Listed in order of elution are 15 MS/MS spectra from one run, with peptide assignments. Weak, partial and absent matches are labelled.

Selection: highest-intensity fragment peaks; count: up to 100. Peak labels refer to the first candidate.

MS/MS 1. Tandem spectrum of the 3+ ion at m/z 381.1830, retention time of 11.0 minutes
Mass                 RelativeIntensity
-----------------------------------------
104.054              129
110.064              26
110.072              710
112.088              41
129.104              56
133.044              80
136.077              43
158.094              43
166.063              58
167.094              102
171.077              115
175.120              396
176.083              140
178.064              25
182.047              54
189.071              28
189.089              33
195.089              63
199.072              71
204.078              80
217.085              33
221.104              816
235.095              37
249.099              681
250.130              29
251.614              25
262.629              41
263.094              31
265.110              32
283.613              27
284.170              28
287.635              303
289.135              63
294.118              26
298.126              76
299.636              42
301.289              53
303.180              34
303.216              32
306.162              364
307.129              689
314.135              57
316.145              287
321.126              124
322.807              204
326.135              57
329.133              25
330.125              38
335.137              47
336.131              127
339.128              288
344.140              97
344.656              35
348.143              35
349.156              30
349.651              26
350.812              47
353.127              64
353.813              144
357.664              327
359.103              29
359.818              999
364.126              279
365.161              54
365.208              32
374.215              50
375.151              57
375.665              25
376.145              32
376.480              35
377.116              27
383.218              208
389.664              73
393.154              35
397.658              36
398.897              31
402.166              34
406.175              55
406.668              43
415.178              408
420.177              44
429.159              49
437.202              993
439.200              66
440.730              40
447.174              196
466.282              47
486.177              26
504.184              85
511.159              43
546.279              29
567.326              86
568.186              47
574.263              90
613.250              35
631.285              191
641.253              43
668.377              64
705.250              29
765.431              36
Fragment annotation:
| m/z | ion |
|---|---|
| 175.120 | y1 |
| 303.216 | y2 |
| 466.282 | y3 |
| 567.326 | y4 |
| 284.170 | y4(2+) |
| 668.377 | y5 |
| 765.431 | y6 |
| 383.218 | y6(2+) |
| 440.730 | y7(2+) |
| 377.116 | b3 |
| 158.094 | y1-NH3 |
| 374.215 | y6-H2O(2+) |
| 359.103 | b3-H2O |
| 133.044 | a1 |
| 112.088 | imm. R-NH3 |
| 136.077 | imm. Y |
ID: C[+57.0215]TDPTTYKR
Assignment confidence: 90%
Share of listed intensity explained: 10%
Taxon: Homo sapiens

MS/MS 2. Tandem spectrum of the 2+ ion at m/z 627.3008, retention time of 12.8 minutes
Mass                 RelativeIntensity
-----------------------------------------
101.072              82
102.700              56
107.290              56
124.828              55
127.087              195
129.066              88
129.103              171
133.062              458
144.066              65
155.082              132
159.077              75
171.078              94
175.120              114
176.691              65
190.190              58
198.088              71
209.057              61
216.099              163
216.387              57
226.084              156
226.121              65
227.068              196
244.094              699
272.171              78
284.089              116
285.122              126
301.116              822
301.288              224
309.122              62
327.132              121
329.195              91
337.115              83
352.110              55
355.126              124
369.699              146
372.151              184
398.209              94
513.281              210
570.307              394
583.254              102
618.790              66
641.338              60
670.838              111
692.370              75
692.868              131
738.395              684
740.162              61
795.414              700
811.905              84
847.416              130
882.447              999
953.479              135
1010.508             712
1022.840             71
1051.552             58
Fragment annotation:
| m/z | ion |
|---|---|
| 175.120 | y1 |
| 272.171 | y2 |
| 329.195 | y3 |
| 513.281 | y5 |
| 570.307 | y6 |
| 641.338 | y7 |
| 738.395 | y8 |
| 369.699 | y8(2+) |
| 795.414 | y9 |
| 398.209 | y9(2+) |
| 882.447 | y10 |
| 953.479 | y11 |
| 1010.508 | y12 |
| 244.094 | b2 |
| 301.116 | b3 |
| 372.151 | b4 |
| 226.084 | b2-H2O |
| 227.068 | b2-NH3 |
| 284.089 | b3-NH3 |
| 355.126 | b4-NH3 |
| 216.099 | a2 |
| 618.790 | precursor-NH3(2+) |
| 127.087 | internal GP-CO |
| 129.066 | internal GA |
| 155.082 | internal GP |
| 159.077 | internal AS |
| 226.121 | internal GPA |
| 101.072 | imm. Q |
ID: DQGASGPAGPSGPR
Assignment confidence: 99%
Share of listed intensity explained: 73%
Taxon: Homo sapiens

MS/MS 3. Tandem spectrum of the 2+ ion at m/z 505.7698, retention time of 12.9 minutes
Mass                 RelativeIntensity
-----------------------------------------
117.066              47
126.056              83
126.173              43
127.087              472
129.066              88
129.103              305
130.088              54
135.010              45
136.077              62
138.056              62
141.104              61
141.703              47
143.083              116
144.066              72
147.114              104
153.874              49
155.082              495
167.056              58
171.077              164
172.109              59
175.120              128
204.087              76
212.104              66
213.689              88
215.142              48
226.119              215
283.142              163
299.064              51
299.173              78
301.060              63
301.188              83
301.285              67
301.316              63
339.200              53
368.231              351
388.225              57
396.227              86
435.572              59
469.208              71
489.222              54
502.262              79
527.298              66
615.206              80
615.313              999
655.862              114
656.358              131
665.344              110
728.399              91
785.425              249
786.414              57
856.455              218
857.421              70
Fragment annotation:
| m/z | ion |
|---|---|
| 147.114 | y1 |
| 388.225 | y4 |
| 502.262 | y6 |
| 615.313 | y7 |
| 728.399 | y8 |
| 785.425 | y9 |
| 856.455 | y10 |
| 155.082 | b2 |
| 226.119 | b3 |
| 283.142 | b4 |
| 396.227 | b5 |
| 129.103 | y1-H2O |
| 130.088 | y1-NH3 |
| 127.087 | a2 |
| 368.231 | a5 |
| 129.066 | internal AG |
| 143.083 | internal P[+15.9949]G-CO |
| 171.077 | internal P[+15.9949]G |
| 469.208 | internal P[+15.9949]GGP[+15.9949]GA |
ID: GPAGLP[+15.9949]GGP[+15.9949]GAK
Assignment confidence: 75%

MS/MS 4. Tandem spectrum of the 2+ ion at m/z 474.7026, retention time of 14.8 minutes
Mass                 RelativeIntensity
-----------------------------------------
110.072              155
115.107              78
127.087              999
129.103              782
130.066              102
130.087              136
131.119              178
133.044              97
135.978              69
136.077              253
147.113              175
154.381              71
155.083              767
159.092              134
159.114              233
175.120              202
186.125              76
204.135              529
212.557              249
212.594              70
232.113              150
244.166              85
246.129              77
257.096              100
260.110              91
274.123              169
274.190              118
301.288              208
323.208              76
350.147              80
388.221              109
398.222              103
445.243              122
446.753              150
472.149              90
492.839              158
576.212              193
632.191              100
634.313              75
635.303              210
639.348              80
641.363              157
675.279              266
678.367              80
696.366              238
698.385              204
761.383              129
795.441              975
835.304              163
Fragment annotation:
| m/z | ion |
|---|---|
| 147.113 | y1 |
| 204.135 | y2 |
| 576.212 | y5 |
| 675.279 | y6 |
| 835.304 | y7 |
| 274.123 | b2 |
| 129.103 | y1-H2O |
| 130.087 | y1-NH3 |
| 186.125 | y2-H2O |
| 246.129 | a2 |
| 133.044 | imm. C(cam) |
ID: IC[+57.0215]VC[+57.0215]DN[-17.0265]GK
Assignment confidence: 75%

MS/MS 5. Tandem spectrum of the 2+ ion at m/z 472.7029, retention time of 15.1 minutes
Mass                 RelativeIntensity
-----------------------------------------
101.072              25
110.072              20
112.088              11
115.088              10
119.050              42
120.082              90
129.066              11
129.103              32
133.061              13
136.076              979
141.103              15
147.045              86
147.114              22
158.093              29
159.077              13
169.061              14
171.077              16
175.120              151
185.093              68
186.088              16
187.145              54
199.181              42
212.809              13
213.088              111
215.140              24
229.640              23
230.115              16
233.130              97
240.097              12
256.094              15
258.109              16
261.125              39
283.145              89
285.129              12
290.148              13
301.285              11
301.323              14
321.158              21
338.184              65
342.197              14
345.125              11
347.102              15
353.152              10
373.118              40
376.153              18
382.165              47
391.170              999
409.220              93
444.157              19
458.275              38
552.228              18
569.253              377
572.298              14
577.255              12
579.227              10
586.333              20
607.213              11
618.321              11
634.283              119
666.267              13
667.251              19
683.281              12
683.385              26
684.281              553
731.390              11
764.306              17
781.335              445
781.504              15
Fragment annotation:
| m/z | ion |
|---|---|
| 175.120 | y1 |
| 338.184 | y2 |
| 409.220 | y3 |
| 569.253 | y4 |
| 285.129 | y4(2+) |
| 684.281 | y5 |
| 781.335 | y6 |
| 391.170 | y6(2+) |
| 261.125 | b2 |
| 376.153 | b3 |
| 158.093 | y1-NH3 |
| 321.158 | y2-NH3 |
| 552.228 | y4-NH3 |
| 667.251 | y5-NH3 |
| 764.306 | y6-NH3 |
| 233.130 | a2 |
| 185.093 | internal PN[+0.9840]-CO |
| 213.088 | internal PN[+0.9840] |
| 347.102 | internal N[+0.9840]C[+57.0215]A |
| 373.118 | internal PN[+0.9840]C[+57.0215] |
| 444.157 | internal PN[+0.9840]C[+57.0215]A |
| 112.088 | imm. R-NH3 |
| 136.076 | imm. Y |
ID: YPN[+0.9840]C[+57.0215]AYR
Assignment confidence: 99%
Share of listed intensity explained: 78%
Taxon: Homo sapiens

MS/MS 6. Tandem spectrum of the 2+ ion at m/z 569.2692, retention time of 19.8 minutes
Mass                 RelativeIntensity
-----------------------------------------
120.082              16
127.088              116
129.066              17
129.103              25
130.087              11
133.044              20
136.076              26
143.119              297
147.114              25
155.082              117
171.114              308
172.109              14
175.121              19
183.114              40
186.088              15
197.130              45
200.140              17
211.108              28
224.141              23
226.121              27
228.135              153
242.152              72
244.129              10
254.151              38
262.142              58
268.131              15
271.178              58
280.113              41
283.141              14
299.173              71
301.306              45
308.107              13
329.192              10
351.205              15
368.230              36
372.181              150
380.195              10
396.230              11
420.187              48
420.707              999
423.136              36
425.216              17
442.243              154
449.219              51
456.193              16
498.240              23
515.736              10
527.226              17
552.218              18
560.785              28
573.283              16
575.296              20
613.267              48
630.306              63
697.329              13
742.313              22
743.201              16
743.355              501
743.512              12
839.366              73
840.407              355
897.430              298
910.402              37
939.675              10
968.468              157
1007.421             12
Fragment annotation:
| m/z | ion |
|---|---|
| 147.114 | y1 |
| 498.240 | y4 |
| 613.267 | y5 |
| 742.313 | y6 |
| 839.366 | y7 |
| 420.187 | y7(2+) |
| 910.402 | y8 |
| 228.135 | b2 |
| 299.173 | b3 |
| 396.230 | b4 |
| 129.103 | y1-H2O |
| 130.087 | y1-NH3 |
| 1007.421 | y9-NH3 |
| 211.108 | b2-NH3 |
| 200.140 | a2 |
| 271.178 | a3 |
| 368.230 | a4 |
| 136.076 | imm. Y |
ID: LNAPEN[+0.9840]GYMK
Assignment confidence: 90%
Share of listed intensity explained: 14%
Taxon: Homo sapiens

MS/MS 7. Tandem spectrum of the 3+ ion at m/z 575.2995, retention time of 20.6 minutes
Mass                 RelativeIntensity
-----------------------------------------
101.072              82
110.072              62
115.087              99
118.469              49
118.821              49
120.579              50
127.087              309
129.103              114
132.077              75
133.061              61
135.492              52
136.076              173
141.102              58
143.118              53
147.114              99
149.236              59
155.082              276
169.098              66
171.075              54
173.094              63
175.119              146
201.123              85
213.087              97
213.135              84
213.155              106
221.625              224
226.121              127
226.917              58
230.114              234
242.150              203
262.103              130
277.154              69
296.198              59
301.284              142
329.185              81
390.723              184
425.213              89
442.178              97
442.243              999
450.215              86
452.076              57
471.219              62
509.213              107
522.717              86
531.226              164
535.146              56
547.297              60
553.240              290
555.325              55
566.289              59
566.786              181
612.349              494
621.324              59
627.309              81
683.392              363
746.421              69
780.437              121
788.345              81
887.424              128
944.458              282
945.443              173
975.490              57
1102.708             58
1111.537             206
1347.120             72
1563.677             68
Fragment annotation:
| m/z | ion |
|---|---|
| 175.119 | y1 |
| 442.243 | y4 |
| 221.625 | y4(2+) |
| 555.325 | y5 |
| 612.349 | y6 |
| 683.392 | y7 |
| 780.437 | y8 |
| 390.723 | y8(2+) |
| 155.082 | b2 |
| 887.424 | b9 |
| 944.458 | b10 |
| 425.213 | y4-NH3 |
| 127.087 | a2 |
| 141.102 | internal PA-CO |
| 169.098 | internal PA |
| 226.121 | internal GPA |
| 242.150 | internal P[+15.9949]K |
| 136.076 | imm. Y |
ID: GPYGP[+15.9949]KGDVGPAGLP[+15.9949]GPR
Assignment confidence: 50%
Close rivals: GP[+15.9949]YGPKGDVGPAGLP[+15.9949]GPR (prob. 15%)

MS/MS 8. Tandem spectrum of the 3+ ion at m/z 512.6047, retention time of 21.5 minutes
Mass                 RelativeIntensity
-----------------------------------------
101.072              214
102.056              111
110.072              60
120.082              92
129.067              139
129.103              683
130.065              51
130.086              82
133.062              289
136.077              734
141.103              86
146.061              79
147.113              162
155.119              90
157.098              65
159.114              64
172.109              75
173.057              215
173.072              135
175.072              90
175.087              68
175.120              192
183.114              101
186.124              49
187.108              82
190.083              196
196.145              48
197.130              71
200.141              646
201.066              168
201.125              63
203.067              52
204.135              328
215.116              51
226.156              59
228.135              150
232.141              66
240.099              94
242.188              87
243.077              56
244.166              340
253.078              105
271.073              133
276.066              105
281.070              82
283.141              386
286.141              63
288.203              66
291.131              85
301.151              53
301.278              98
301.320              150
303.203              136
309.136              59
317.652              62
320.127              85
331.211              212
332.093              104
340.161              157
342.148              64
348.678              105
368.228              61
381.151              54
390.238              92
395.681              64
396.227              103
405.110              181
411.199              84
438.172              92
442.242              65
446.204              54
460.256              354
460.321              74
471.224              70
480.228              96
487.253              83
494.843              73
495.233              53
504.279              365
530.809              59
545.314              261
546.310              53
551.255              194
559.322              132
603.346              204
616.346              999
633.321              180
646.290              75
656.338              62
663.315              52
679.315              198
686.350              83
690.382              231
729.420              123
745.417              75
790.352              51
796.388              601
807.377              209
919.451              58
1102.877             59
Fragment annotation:
| m/z | ion |
|---|---|
| 175.120 | y1 |
| 232.141 | y2 |
| 331.211 | y3 |
| 460.256 | y4 |
| 559.322 | y5 |
| 616.346 | y6 |
| 729.420 | y7 |
| 381.151 | b3 |
| 438.172 | b4 |
| 551.255 | b5 |
| 679.315 | b6 |
| 340.161 | b6(2+) |
| 807.377 | b7 |
| 215.116 | y2-NH3 |
| 442.242 | y4-H2O |
| 790.352 | b7-NH3 |
| 395.681 | b7-NH3(2+) |
| 286.141 | internal GVE |
| 101.072 | imm. Q |
| 102.056 | imm. E |
| 110.072 | imm. H |
ID: NEHGIQQIGVEVGR
Assignment confidence: 99%
Share of listed intensity explained: 25%
Taxon: Homo sapiens

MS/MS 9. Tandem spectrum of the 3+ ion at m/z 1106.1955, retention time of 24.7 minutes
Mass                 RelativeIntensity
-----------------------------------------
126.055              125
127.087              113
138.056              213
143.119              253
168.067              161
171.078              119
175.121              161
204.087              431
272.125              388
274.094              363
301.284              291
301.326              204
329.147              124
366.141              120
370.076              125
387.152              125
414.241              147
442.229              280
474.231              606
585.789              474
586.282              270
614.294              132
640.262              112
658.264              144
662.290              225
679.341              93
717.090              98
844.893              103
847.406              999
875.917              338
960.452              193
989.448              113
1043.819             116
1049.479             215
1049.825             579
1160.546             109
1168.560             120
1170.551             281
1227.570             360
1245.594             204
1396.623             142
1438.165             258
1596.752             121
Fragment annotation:
| m/z | ion |
|---|---|
| 175.121 | y1 |
| 474.231 | y4 |
| 662.290 | y6 |
| 960.452 | y9 |
| 1170.551 | y11 |
| 585.789 | y11(2+) |
| 1227.570 | y12 |
| 614.294 | y12(2+) |
| 1596.752 | y16 |
| 847.406 | y17(2+) |
| 875.917 | y18(2+) |
| 1438.165 | y31(2+) |
| 442.229 | b5 |
| 143.119 | a2 |
| 171.078 | internal P[+15.9949]G |
| 272.125 | internal P[+15.9949]GT |
| 329.147 | internal GTP[+15.9949]G |
| 387.152 | internal P[+15.9949]GTD |
ID: GLP[+15.9949]GTP[+15.9949]GTDGP[+15.9949]KGASGPAGPP[+15.9949]GAQGPP[+15.9949]GLQGMP[+15.9949]GER
Assignment confidence: 35%

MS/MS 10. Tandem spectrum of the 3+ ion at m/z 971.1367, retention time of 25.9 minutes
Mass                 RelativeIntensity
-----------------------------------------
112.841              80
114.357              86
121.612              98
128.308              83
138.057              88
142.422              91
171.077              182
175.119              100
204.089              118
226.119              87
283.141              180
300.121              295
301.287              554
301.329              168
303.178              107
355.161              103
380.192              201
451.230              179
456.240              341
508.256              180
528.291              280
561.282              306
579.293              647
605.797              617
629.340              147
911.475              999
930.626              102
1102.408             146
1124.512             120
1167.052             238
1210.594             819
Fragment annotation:
| m/z | ion |
|---|---|
| 175.119 | y1 |
| 303.178 | y3 |
| 528.291 | y6 |
| 629.340 | y7 |
| 911.475 | y10 |
| 456.240 | y10(2+) |
| 1210.594 | y13 |
| 605.797 | y13(2+) |
| 1167.052 | y25(2+) |
| 380.192 | b5 |
| 451.230 | b6 |
| 508.256 | b7 |
| 579.293 | b8 |
| 561.282 | b8-H2O |
| 171.077 | internal P[+15.9949]G |
| 226.119 | internal PQ |
| 283.141 | internal GPQ |
| 300.121 | internal GEP[+15.9949] |
| 355.161 | internal PAGE |
ID: GPPGAAGAPGPQGFQGPAGEP[+15.9949]GEPGQTGPAGAR
Assignment confidence: 40%

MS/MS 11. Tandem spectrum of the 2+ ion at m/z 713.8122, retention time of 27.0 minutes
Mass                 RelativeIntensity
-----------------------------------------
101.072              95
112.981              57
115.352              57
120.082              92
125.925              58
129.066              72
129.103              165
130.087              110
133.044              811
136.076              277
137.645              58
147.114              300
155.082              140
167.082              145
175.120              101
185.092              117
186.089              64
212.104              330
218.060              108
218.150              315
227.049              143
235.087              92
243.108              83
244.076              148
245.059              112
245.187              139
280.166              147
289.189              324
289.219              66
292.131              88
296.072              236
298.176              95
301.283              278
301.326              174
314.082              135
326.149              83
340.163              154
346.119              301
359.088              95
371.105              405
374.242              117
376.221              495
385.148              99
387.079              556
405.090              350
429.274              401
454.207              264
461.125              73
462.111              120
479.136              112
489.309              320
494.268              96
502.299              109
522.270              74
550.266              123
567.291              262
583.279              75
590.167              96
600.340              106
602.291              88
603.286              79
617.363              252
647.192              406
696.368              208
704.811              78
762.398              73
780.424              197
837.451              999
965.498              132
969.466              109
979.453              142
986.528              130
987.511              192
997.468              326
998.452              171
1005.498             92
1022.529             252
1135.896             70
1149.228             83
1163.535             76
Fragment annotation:
| m/z | ion |
|---|---|
| 147.114 | y1 |
| 218.150 | y2 |
| 289.189 | y3 |
| 376.221 | y4 |
| 489.309 | y5 |
| 617.363 | y6 |
| 780.424 | y7 |
| 837.451 | y8 |
| 965.498 | y9 |
| 1022.529 | y10 |
| 245.059 | b2 |
| 405.090 | b3 |
| 462.111 | b4 |
| 590.167 | b5 |
| 647.192 | b6 |
| 129.103 | y1-H2O |
| 130.087 | y1-NH3 |
| 600.340 | y6-NH3 |
| 1005.498 | y10-NH3 |
| 583.279 | y11-NH3(2+) |
| 227.049 | b2-H2O |
| 387.079 | b3-H2O |
| 704.811 | precursor-H2O(2+) |
| 186.089 | internal GQ |
| 218.060 | internal C[+57.0215]G |
| 243.108 | internal GQG |
| 292.131 | internal YQ |
| 346.119 | internal C[+57.0215]GQ |
| 101.072 | imm. Q |
| 133.044 | imm. C(cam) |
| 136.076 | imm. Y |
ID: C[+39.9949]TC[+57.0215]GQGYQLSAAK
Assignment confidence: 75%

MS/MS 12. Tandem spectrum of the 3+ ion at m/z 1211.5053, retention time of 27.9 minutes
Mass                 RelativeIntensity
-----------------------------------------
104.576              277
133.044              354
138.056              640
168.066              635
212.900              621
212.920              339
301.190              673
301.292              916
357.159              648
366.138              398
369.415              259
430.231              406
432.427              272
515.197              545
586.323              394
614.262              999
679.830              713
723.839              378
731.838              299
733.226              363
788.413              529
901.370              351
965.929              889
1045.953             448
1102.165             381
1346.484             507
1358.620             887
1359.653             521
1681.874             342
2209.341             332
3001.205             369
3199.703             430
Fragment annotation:
| m/z | ion |
|---|---|
| 301.190 | y3 |
| 430.231 | y4 |
| 586.323 | y6 |
| 788.413 | y8 |
| 1358.620 | y13 |
| 679.830 | y13(2+) |
| 965.929 | y19(2+) |
| 1045.953 | y20(2+) |
| 515.197 | b5 |
| 614.262 | b6 |
| 1346.484 | b12 |
| 3001.205 | y28-H2O |
| 133.044 | a1 |
| 357.159 | internal C[+57.0215]PV |
| 733.226 | internal PEGEC[+57.0215]C[+57.0215] |
ID: C[+57.0215]PGAEVPEGEC[+57.0215]C[+57.0215]PVC[+57.0215]PDGSESPTDQETTGVEGPK
Assignment confidence: 90%
Share of listed intensity explained: 54%
Taxon: Homo sapiens

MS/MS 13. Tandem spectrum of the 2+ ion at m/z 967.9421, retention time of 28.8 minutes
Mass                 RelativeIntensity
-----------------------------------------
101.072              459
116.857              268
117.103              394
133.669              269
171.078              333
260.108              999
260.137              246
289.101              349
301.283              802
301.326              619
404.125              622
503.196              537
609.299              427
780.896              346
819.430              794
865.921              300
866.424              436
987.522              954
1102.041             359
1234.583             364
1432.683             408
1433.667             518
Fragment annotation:
| m/z | ion |
|---|---|
| 609.299 | y5 |
| 819.430 | y7 |
| 987.522 | y9 |
| 1234.583 | y11 |
| 1432.683 | y13 |
| 260.108 | b2 |
| 503.196 | b4 |
| 289.101 | internal C[+57.0215]Q |
| 404.125 | internal C[+57.0215]QD |
| 101.072 | imm. Q |
ID: VC[+57.0215]QDPTSC[+57.0215]PAPIGEFEK
Assignment confidence: 90%
Share of listed intensity explained: 55%
Taxon: Homo sapiens

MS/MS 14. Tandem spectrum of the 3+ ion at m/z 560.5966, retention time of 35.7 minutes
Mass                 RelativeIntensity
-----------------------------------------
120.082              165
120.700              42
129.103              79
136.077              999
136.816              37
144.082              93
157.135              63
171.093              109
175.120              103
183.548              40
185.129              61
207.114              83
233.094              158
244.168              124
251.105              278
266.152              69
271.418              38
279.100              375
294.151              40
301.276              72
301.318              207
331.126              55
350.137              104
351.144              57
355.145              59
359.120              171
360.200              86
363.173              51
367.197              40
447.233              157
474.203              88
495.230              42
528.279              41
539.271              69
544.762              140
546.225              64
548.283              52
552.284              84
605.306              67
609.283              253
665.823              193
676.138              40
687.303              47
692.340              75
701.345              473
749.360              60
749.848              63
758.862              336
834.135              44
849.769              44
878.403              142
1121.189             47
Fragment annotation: no assignments
ID: unassigned

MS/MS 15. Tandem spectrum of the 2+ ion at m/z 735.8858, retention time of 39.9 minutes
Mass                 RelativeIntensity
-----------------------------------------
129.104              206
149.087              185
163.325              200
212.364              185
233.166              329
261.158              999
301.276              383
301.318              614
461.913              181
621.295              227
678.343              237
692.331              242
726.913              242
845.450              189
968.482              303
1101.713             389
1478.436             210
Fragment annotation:
| m/z | ion |
|---|---|
| 621.295 | y5 |
| 692.331 | y6 |
| 968.482 | y8 |
| 261.158 | b2 |
| 129.104 | y1-H2O |
| 233.166 | a2 |
ID: FLLEYIAPM[+15.9949]TEK
Assignment confidence: 25%
Close rivals: FLLEYIAP[+15.9949]MTEK (prob. 10%)

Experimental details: Sample from Homo sapiens. Sample details: material: explant culture medium; clinical group: normal (Collins grade 0-1); treatment: no treatment; time: pooled medium days 3-21; medium: low-glucose phenol red-free DMEM. enzyme=trypsin. Instrument = Q Exactive HF-X; fragmentation = HCD.